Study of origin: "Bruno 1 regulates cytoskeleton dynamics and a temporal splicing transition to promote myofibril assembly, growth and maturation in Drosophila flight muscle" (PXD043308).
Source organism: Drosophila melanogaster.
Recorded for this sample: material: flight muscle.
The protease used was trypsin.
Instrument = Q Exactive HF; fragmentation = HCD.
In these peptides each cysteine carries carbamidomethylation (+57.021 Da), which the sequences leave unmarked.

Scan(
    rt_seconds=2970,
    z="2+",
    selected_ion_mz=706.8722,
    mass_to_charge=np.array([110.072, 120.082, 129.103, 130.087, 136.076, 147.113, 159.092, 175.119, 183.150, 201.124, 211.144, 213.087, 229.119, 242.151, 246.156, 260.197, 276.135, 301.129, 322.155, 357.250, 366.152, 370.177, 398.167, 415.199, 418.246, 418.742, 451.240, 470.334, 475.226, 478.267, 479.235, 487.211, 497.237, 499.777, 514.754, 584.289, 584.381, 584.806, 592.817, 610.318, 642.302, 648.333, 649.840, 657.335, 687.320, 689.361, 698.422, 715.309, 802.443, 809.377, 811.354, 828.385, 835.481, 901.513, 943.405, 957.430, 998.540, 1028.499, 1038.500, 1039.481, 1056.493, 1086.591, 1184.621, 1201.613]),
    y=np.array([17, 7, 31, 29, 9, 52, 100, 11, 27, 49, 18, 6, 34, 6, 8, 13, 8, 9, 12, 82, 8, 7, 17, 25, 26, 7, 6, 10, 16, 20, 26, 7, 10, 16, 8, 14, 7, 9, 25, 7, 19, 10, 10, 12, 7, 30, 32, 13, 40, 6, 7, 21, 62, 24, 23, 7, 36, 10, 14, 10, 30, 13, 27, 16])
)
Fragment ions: 147.11 is y1 +K, 260.20 is y2 +L, 357.25 is y3 +P, 470.33 is y4 +L, 584.38 is y5 +N, 698.42 is y6 +N, 835.48 is y7 +H, 418.25 is y7(2+), 998.54 is y8 +Y, 499.78 is y8(2+), 1184.62 is y9 +W, 592.82 is y9(2+), 657.34 is y10(2+) +E, 229.12 is b2 +VE, 415.20 is b3 +W, 943.41 is b7, 1056.49 is b8 +L, 129.10 is y1-H2O, 130.09 is y1-NH3, 648.33 is y10-H2O(2+), 811.35 is b6-H2O, 201.12 is a2, 1028.50 is a8, 183.15 is internal LP-CO, 211.14 is internal LP, 301.13 is internal YH, 366.15 is internal HNN, 479.24 is internal HNNL, 487.21 is internal WYH, 110.07 is imm. H, 136.08 is imm. Y, 159.09 is imm. W
Best match: VEWYHNNLPLK
ID confidence: confident, 99%
Elemental formula: C67H97N17O17
Calculated monoisotopic mass: 1411.7248 Da
Error: +3.5 ppm
Matched intensity: 68%
Backbone bonds with an ion: 10 of 10
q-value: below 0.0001
Protein: Titin (sls, Q9I7U4)
Protein positions: 1591-1601
Residues whose order the peaks leave open: none